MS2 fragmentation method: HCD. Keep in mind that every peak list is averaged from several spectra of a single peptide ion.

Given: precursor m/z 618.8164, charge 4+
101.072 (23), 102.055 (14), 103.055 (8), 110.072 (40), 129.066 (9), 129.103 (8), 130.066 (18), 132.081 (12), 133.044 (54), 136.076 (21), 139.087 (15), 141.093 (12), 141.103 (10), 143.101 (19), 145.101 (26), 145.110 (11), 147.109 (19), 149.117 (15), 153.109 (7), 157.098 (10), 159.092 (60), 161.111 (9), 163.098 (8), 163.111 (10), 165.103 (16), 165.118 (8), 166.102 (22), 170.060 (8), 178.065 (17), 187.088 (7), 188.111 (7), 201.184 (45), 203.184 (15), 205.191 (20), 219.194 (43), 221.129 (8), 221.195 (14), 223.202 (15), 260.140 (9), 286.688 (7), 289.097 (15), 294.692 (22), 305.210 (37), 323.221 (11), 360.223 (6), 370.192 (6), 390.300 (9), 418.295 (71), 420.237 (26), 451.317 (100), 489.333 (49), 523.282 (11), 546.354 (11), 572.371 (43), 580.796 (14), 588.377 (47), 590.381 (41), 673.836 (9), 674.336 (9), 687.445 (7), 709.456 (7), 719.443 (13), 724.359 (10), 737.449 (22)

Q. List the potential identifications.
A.
1. (+304.21)-LATFC(+57.02)QTWDDENVHK(+304.21) (99%)

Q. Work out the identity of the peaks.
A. imm(Q) 101.072; imm(E) 102.055; imm(H) 110.072; imm(C(cam)) 133.044; imm(W) 159.092; C(+57.02)Q internal 289.097; y2++ 294.692; intact tag 305.210; a1 390.300; b1 418.295; y1 451.317; b2 489.333; y6++ 523.282; b3-H2O 572.371; y7++ 580.796; y2 588.377; b3 590.381; y8++ 673.836; y8++ 13C 674.336; y3 687.445; a4 709.456; b4-H2O 719.443; y9++ 724.359; b4 737.449

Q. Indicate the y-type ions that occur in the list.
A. y1, y2, y3, y6, y7, y8 and y9.